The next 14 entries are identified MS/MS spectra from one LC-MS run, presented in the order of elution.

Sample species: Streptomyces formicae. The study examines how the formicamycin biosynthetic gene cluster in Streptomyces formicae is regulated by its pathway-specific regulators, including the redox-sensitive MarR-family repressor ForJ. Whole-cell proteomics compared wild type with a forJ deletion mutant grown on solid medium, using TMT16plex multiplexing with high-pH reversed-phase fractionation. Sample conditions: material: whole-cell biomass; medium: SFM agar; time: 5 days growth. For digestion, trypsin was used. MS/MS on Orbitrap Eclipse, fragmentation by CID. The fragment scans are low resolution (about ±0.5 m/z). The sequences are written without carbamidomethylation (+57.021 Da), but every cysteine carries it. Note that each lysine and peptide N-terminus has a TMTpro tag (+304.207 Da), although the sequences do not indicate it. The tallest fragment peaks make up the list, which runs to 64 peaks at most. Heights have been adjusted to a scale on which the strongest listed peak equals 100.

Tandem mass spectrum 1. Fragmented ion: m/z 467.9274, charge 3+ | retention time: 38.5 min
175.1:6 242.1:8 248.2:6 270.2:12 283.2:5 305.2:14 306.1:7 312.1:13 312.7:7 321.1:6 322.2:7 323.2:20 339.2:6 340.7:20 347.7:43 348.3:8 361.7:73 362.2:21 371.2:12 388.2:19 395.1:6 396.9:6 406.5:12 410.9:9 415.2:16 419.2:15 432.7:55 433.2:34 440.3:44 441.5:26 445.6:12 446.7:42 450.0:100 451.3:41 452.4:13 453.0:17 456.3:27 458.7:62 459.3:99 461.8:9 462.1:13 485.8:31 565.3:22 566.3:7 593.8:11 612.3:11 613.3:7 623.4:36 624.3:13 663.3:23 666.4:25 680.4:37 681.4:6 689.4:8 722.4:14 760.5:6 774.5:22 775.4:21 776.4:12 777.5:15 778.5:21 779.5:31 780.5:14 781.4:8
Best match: NM[+15.9949]GVDNK
ID confidence: probable, 90%
Ions assigned:
451.3	y1 +K
565.3	y2 +N
283.2	y2^2
680.4	y3 +D
340.7	y3^2
779.5	y4 +V
566.3	b2 +NM[+15.9949]
623.4	b3 +G
722.4	b4 +V
361.7	b4^2
663.3	y3-NH3
419.2	b1 or b5^2
462.1	parent-H2O^3
452.4	y1 13C
624.3	b3 13C
681.4	y3 13C
780.5	y4 13C

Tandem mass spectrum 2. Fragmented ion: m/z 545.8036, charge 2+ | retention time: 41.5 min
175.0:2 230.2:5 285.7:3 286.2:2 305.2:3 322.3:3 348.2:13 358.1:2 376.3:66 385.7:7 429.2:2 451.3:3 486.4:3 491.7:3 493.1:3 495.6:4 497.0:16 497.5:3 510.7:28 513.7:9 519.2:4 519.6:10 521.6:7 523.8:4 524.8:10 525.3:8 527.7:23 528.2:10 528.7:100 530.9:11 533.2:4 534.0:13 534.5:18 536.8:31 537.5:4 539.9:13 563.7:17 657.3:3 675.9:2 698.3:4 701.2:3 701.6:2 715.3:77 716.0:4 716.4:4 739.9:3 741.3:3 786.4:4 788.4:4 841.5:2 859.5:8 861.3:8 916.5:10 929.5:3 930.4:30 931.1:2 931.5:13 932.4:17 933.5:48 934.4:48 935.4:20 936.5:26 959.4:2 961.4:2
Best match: APPMSAGR
ID confidence: confident, 99%
Ions assigned:
175.0	y1 +R
715.3	y7
376.3	b1 +A
701.2	b4 +PPM
788.4	b5 +S
859.5	b6 +A
916.5	b7 +G
286.2	y3-NH3
698.3	y7-NH3
841.5	b6-H2O
348.2	a1
536.8	parent-H2O^2

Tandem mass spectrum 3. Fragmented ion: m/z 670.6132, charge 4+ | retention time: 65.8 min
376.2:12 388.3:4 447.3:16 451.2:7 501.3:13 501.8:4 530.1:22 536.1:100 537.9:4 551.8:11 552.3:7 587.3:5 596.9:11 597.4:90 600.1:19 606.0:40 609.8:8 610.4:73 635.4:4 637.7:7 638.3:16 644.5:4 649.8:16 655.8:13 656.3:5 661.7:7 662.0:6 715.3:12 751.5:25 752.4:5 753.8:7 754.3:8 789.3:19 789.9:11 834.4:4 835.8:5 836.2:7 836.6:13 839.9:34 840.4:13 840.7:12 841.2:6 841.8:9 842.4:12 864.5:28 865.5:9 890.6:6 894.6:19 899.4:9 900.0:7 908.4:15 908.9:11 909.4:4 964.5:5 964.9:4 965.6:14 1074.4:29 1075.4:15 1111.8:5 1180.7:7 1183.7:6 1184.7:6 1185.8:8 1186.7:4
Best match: YVALIHTAKPFDNEHCR
ID confidence: confident, 99%
Ions assigned:
715.3	y5
1074.4	y8 +PFD
537.9	y8^2
754.3	y9^2 +K
789.3	y10^2 +A
839.9	y11^2 +T
908.4	y12^2 +H
606.0	y12^3
964.9	y13^2 +I
638.3	b3 +YVA
751.5	b4 +L
864.5	b5 +I
501.3	b6^2 +H
551.8	b7^2 +T
587.3	b8^2 +A
536.1	b9^3 +K
655.8	b12^3 +PFD
610.4	a3
836.6	a5
752.4	b4 13C
865.5	b5 13C
1075.4	y8 13C

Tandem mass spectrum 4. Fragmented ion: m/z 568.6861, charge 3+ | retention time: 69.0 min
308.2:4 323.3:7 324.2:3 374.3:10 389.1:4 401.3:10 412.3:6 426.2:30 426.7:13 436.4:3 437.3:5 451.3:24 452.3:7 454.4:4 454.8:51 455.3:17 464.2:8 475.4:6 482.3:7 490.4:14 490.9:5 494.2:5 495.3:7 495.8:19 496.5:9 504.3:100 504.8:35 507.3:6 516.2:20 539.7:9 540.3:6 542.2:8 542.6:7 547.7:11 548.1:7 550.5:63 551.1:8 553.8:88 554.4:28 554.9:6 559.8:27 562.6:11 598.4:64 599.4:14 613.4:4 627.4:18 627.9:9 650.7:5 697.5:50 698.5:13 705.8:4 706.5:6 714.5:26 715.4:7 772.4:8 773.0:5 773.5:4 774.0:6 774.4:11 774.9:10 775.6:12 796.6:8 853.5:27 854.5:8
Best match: VGGPVHGVVFK
ID confidence: confident, 99%
Ions assigned:
451.3	y1 +K
598.4	y2 +F
697.5	y3 +V
796.6	y4 +V
853.5	y5 +G
714.5	b5
426.2	b6^2 +H
454.8	b7^2 +G
504.3	b8^2 +V
553.8	b9^2 +V
627.4	b10^2 +F
490.4	a3
452.3	y1 13C
599.4	y2 13C
698.5	y3 13C
715.4	b5 13C
854.5	y5 13C

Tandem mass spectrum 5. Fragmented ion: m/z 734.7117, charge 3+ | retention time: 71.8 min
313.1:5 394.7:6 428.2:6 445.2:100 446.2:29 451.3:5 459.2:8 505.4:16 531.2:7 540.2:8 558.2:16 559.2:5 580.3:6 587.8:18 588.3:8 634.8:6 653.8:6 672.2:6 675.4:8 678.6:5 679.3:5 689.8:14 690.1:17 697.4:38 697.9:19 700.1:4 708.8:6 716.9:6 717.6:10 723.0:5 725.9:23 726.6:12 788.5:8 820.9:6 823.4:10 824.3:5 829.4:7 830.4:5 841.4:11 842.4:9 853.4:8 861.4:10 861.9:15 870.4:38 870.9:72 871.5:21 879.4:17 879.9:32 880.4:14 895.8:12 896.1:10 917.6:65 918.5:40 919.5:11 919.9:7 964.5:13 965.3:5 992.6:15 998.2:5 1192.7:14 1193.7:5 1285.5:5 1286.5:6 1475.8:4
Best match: ALDALEPGTGSGTPSVPSQN
ID confidence: probable, 90%
Ions assigned:
445.2	y4
829.4	y8
1285.5	y14
675.4	b4
788.5	b5 +L
917.6	b6 +E
879.9	b16^2
428.2	y4-NH3
870.9	b16-H2O^2
446.2	y4 13C
918.5	b6 13C
1286.5	y14 13C

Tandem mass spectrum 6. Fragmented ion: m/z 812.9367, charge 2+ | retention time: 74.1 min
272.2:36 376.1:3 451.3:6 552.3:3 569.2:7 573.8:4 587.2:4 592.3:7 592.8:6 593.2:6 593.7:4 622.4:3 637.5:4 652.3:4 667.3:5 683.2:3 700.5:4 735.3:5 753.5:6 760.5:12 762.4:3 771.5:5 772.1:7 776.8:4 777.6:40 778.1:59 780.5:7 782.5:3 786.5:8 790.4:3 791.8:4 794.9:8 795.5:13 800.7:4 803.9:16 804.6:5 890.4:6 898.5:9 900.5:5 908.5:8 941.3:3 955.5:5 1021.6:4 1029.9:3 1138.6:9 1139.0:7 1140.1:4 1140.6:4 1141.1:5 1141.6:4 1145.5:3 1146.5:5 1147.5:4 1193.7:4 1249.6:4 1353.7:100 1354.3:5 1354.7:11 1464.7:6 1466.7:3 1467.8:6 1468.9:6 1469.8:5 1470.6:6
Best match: AFVIYGPGEDPR
ID confidence: confident, 99%
Ions assigned:
272.2	y2 +PR
890.4	y8
1249.6	y11 +FVI
376.1	b1 +A
622.4	b3 +FV
735.3	b4 +I
898.5	b5 +Y
955.5	b6 +G
1353.7	b10
652.3	y6-H2O
803.9	parent-H2O^2

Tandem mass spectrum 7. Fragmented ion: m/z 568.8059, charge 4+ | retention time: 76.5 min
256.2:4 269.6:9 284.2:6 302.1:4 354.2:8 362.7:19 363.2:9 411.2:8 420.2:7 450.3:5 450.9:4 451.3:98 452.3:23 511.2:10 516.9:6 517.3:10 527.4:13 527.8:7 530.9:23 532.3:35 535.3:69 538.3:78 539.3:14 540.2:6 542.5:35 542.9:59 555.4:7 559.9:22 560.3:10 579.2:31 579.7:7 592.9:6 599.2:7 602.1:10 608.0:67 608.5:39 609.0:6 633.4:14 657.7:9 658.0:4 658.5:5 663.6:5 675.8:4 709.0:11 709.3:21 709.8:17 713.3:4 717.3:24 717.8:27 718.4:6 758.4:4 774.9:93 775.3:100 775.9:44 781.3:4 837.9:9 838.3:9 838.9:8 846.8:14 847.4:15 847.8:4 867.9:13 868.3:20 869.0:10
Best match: FFNPSRPDPADWSK
ID confidence: confident, 99%
Ions assigned:
451.3	y1 +K
538.3	y2 +S
362.7	y3^2 +W
420.2	y4^2 +D
837.9	y12^2
608.0	y13^3 +F
599.2	b2 +FF
713.3	b3 +N
527.4	b6^2 +PSR
633.4	b8^2 +PD
717.8	b10^2 +PA
775.3	b11^2 +D
868.3	b12^2 +W
539.3	y2 13C

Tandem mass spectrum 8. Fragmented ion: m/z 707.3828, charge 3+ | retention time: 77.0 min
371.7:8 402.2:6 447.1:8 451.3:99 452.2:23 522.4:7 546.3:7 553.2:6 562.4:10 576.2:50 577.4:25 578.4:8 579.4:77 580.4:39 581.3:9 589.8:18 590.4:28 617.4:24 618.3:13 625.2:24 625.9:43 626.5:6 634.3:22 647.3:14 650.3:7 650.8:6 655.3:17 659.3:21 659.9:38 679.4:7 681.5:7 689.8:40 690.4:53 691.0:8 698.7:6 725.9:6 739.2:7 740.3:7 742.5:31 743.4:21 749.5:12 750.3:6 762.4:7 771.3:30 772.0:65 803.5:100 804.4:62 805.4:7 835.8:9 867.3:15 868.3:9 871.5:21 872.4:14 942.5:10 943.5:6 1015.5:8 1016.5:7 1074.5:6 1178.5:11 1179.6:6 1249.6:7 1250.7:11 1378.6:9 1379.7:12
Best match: AVAAWPDYAEYQK
ID confidence: confident, 99%
Ions assigned:
451.3	y1 +K
579.4	y2 +Q
742.5	y3 +Y
371.7	y3^2
871.5	y4 +E
942.5	y5 +A
553.2	y6^2 +Y
659.3	y8^2 +PD
546.3	b3 +AVA
617.4	b4 +A
803.5	b5 +W
1015.5	b7 +PD
1178.5	b8 +Y
589.8	b8^2
1249.6	b9 +A
625.2	b9^2
1378.6	b10 +E
689.8	b10^2
771.3	b11^2 +Y
835.8	b12^2 +Q
562.4	y2-NH3
650.3	y8-H2O^2
762.4	b11-H2O^2
452.2	y1 13C
580.4	y2 13C
618.3	b4 13C
804.4	b5 13C
872.4	y4 13C
943.5	y5 13C
1179.6	b8 13C

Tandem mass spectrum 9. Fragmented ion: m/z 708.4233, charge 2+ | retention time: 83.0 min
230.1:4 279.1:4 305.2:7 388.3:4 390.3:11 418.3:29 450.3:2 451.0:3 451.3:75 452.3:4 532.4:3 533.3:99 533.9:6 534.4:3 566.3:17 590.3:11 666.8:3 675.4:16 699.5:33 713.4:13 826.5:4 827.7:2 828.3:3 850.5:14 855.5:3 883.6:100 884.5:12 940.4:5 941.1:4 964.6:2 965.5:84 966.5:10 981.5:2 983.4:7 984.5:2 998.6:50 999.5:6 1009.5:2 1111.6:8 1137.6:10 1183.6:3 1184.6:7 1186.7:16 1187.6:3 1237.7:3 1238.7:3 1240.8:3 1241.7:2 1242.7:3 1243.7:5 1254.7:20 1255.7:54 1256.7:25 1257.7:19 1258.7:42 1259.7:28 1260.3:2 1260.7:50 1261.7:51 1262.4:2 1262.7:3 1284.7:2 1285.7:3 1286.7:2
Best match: IDGLFDK
ID confidence: confident, 99%
Ions assigned:
451.3	y1 +K
566.3	y2 +D
713.4	y3 +F
826.5	y4 +L
883.6	y5 +G
998.6	y6 +D
418.3	b1 +I
533.3	b2 +D
590.3	b3 +G
850.5	b5 +LF
965.5	b6 +D
981.5	y6-NH3
390.3	a1
675.4	a4
699.5	parent-H2O^2
452.3	y1 13C
827.7	y4 13C
884.5	y5 13C
966.5	b6 13C
999.5	y6 13C

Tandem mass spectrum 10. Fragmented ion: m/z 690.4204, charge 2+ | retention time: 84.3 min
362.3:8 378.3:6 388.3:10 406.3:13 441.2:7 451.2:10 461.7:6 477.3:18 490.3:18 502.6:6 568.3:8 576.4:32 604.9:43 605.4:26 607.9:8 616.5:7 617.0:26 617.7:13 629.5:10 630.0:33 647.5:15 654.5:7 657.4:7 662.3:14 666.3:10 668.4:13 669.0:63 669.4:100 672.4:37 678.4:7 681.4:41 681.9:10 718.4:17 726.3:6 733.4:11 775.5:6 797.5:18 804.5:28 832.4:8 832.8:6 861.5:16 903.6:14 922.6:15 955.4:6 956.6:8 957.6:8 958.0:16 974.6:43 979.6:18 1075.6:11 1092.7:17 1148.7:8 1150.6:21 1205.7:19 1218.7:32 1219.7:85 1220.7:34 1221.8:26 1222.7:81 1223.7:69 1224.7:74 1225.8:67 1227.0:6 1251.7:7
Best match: TAVAAGFGLLR
ID confidence: confident, 99%
Ions assigned:
605.4	y5
662.3	y6 +G
733.4	y7 +A
804.5	y8 +A
903.6	y9 +V
974.6	y10 +A
406.3	b1 +T
477.3	b2 +A
576.4	b3 +V
647.5	b4 +A
718.4	b5 +A
775.5	b6 +G
922.6	b7 +F
979.6	b8 +G
1092.7	b9 +L
1205.7	b10 +L
441.2	y4-NH3
956.6	y10-H2O
629.5	b4-H2O
378.3	a1
681.4	parent-H2O^2

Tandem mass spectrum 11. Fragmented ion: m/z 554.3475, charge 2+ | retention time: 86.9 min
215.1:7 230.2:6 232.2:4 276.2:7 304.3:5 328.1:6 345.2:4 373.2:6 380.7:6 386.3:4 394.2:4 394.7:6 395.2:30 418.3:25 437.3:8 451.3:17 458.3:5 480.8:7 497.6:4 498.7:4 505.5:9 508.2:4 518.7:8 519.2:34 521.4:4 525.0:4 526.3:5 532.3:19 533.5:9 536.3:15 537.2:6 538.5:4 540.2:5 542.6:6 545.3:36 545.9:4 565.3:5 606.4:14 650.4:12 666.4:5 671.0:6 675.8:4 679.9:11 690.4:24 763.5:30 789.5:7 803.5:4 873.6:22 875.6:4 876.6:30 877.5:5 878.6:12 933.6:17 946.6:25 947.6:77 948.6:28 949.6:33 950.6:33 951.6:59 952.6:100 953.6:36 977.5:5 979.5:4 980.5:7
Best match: LMTLLGR
ID confidence: confident, 99%
Ions assigned:
232.2	y2 +GR
345.2	y3 +L
458.3	y4 +L
690.4	y6 +MT
418.3	b1 +L
650.4	b3 +MT
763.5	b4 +L
876.6	b5 +L
933.6	b6 +G
215.1	y2-NH3
328.1	y3-NH3
532.3	b2-NH3
521.4	a2
545.3	parent-H2O^2
877.5	b5 13C

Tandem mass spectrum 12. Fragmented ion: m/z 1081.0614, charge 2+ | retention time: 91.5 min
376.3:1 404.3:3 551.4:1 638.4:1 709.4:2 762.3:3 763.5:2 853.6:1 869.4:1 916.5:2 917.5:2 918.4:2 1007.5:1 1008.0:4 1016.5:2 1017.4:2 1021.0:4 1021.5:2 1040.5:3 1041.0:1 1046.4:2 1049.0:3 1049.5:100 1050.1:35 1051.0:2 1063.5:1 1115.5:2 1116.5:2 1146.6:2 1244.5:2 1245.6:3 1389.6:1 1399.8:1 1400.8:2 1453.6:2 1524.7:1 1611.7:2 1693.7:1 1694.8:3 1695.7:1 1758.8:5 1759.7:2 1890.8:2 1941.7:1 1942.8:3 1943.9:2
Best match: VFSACFVEGM[+15.9949]GASLLPR
ID confidence: probable, 90%
Ions assigned:
1046.4	y10
762.3	y14^2
404.3	b1 +V
869.4	b5
1016.5	b6 +F
1115.5	b7 +V
1244.5	b8 +E
1758.8	b14-H2O
1759.7	b14-H2O 13C

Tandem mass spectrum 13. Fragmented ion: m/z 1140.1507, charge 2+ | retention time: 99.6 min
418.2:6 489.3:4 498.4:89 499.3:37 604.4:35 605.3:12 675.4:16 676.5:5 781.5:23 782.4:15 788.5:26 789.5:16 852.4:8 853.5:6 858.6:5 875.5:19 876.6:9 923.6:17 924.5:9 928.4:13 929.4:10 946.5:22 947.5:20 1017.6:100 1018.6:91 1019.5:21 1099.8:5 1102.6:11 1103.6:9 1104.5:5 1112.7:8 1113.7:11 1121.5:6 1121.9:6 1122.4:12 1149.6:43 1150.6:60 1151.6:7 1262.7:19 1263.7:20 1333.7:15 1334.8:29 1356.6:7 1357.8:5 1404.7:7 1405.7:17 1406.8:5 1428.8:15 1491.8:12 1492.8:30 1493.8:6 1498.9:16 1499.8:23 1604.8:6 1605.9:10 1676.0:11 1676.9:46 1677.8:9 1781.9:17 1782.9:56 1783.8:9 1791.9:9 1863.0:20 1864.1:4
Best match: LADALSAALPEAAPADPLLR
ID confidence: confident, 99%
Ions assigned:
498.4	y4
781.5	y7 +PAD
852.4	y8 +A
923.6	y9 +A
1149.6	y11 +PE
1262.7	y12 +L
1333.7	y13 +A
1404.7	y14 +A
1491.8	y15 +S
1604.8	y16 +L
1676.0	y17 +A
418.2	b1 +L
489.3	b2 +A
604.4	b3 +D
675.4	b4 +A
788.5	b5 +L
875.5	b6 +S
946.5	b7 +A
1017.6	b8 +A
1356.6	b11 +LPE
1498.9	b13 +AA
1781.9	b16 +PAD
858.6	b6-NH3
928.4	b7-H2O
1112.7	b9-H2O
1113.7	b9-NH3
1102.6	a9
499.3	y4 13C
605.3	b3 13C
676.5	b4 13C
789.5	b5 13C
876.6	b6 13C
924.5	y9 13C
929.4	b7-H2O 13C
1357.8	b11 13C

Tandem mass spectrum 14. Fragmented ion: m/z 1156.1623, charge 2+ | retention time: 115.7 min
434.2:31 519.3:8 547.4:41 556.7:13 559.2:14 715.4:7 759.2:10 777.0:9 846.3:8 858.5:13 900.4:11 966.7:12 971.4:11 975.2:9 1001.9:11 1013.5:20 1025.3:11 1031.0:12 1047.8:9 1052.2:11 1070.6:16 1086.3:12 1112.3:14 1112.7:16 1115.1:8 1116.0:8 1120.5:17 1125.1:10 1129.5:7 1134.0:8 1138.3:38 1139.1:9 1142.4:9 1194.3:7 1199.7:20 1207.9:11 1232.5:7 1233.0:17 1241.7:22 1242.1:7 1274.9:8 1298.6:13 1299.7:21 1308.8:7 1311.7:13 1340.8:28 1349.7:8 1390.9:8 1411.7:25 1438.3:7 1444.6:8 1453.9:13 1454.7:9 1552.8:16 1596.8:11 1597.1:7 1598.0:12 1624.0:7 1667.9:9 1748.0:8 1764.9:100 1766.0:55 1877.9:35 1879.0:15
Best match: ELPAGQLVEVLVAELAEAR
ID confidence: confident, 99%
Ions assigned:
559.2	y5
759.2	y7 +AE
858.5	y8 +V
971.4	y9 +L
1070.6	y10 +V
1199.7	y11 +E
1298.6	y12 +V
1411.7	y13 +L
1596.8	y15 +GQ
1667.9	y16 +A
1764.9	y17 +P
1877.9	y18 +L
434.2	b1 +E
547.4	b2 +L
715.4	b4 +PA
900.4	b6 +GQ
1013.5	b7 +L
1112.7	b8 +V
1241.7	b9 +E
1340.8	b10 +V
1453.9	b11 +L
1552.8	b12 +V
1624.0	b13 +A
1748.0	y17-NH3
519.3	a2
1766.0	y17 13C
1879.0	y18 13C